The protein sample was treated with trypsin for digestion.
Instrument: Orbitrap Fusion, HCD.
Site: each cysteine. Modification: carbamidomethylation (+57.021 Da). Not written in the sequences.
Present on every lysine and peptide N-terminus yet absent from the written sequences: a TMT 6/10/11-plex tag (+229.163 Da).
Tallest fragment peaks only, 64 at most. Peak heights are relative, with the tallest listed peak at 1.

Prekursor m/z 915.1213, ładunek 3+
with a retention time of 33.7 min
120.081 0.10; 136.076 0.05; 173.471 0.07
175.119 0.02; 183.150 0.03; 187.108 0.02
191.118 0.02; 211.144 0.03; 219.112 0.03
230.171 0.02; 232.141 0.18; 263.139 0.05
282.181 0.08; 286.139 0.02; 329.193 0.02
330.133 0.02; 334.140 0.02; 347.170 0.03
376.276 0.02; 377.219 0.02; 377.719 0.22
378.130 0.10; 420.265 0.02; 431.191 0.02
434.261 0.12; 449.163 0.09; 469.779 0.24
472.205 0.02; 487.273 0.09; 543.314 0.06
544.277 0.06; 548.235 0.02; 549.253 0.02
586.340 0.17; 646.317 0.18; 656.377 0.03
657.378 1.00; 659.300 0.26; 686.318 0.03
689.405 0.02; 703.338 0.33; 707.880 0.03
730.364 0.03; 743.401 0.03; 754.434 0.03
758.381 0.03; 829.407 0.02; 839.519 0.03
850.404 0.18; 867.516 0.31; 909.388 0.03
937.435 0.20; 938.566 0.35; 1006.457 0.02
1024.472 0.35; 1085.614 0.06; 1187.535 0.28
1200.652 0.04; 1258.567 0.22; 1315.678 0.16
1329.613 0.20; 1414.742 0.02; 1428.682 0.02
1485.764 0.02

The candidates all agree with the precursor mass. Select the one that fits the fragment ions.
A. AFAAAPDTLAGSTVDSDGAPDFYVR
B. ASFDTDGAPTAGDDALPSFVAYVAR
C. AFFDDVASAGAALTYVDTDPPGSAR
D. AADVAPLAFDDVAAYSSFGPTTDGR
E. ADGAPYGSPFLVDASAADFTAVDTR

D, AADVAPLAFDDVAAYSSFGPTTDGR.

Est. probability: 0.99
Assigned peaks: 175.119 (y1 +R) | 232.141 (y2 +G) | 347.170 (y3 +D) | 646.317 (y6 +PTT) | 703.338 (y7 +G) | 850.404 (y8 +F) | 937.435 (y9 +S) | 1024.472 (y10 +S) | 1187.535 (y11 +Y) | 1258.567 (y12 +A) | 1329.613 (y13 +A) | 1428.682 (y14 +V) | 487.273 (b3 +AAD) | 586.340 (b4 +V) | 657.378 (b5 +A) | 754.434 (b6 +P) | 867.516 (b7 +L) | 938.566 (b8 +A) | 1085.614 (b9 +F) | 1200.652 (b10 +D) | 1315.678 (b11 +D) | 1414.742 (b12 +V) | 1485.764 (b13 +A) | 431.191 (y4-NH3) | 686.318 (y7-NH3) | 1006.457 (y10-H2O) | 839.519 (a7) | 183.150 (int PL-CO) | 191.118 (int AF-CO) | 211.144 (int PL) | 219.112 (int AF) | 282.181 (int APL) | 286.139 (int ADV) | 334.140 (int AFD) | 378.130 (int FDD) | 472.205 (int PTTDG) | 544.277 (int PLAFD) | 659.300 (int PLAFDD) | 120.081 (F immonium) | 136.076 (Y immonium) | 230.171 (whole tag)